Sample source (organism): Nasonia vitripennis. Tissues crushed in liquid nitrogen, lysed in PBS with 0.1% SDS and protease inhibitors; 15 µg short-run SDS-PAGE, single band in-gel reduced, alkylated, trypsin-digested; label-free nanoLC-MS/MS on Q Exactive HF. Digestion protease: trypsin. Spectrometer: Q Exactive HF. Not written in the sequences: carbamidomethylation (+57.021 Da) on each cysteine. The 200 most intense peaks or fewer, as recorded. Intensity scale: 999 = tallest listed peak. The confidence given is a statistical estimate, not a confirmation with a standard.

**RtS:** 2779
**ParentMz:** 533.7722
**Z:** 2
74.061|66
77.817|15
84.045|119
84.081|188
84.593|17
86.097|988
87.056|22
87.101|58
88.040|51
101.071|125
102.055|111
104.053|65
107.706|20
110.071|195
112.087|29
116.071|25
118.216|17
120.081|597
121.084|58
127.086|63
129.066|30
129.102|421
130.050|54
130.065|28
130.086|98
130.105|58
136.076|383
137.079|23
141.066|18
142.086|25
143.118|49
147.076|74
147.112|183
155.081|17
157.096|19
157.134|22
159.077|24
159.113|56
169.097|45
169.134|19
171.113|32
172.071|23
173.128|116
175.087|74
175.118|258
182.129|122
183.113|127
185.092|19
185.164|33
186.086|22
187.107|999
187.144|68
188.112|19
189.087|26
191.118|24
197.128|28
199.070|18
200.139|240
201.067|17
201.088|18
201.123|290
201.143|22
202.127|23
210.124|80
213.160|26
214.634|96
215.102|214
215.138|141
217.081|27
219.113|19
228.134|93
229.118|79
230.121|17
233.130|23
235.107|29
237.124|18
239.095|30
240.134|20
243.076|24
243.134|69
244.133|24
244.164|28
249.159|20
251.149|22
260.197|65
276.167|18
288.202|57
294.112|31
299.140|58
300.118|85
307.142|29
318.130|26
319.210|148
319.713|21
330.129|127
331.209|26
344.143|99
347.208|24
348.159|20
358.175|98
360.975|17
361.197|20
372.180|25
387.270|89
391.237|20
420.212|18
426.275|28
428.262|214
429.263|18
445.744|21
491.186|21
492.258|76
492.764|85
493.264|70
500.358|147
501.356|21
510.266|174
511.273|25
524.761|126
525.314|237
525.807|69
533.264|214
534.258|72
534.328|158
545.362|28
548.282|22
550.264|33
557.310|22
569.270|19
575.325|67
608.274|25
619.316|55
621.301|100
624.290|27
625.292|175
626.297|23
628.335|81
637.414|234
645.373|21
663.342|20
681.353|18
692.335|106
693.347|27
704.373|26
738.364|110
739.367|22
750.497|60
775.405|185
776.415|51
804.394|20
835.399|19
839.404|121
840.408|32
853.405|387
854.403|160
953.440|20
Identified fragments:
y1 +R	175.12
y4 +LM[Oxidation]G	492.26
y5 +E	621.30
y6 +A	692.34
y7 +F	839.40
b2 +QV	228.13
b7	835.40
y4-64	428.26
y6-64	628.34
y7-64	775.41
b2-18	210.12
b3-17	358.18
a1	101.07
a2	200.14
a3	347.21
prec-18^2	524.76
imm(E-18)	84.05
imm(L/I)	86.10
imm(E)	102.06
imm(M)	104.05
imm(R-17)	112.09
imm(F)	120.08
imm(L/I) M+1	87.10
imm(F) M+1	121.08
y4-64 M+1	429.26
y7-64 M+1	776.42
y7 M+1	840.41
Potential peptides:
  QVFAELM[Oxidation]GR [almost certain, 99%]
Error: +2.0 ppm
Share of listed intensity explained: 30%
Bond coverage: 6 of 8
Observed mass: 1065.530 Da
Residues whose order the peaks leave open: Q1-V2, L6-M7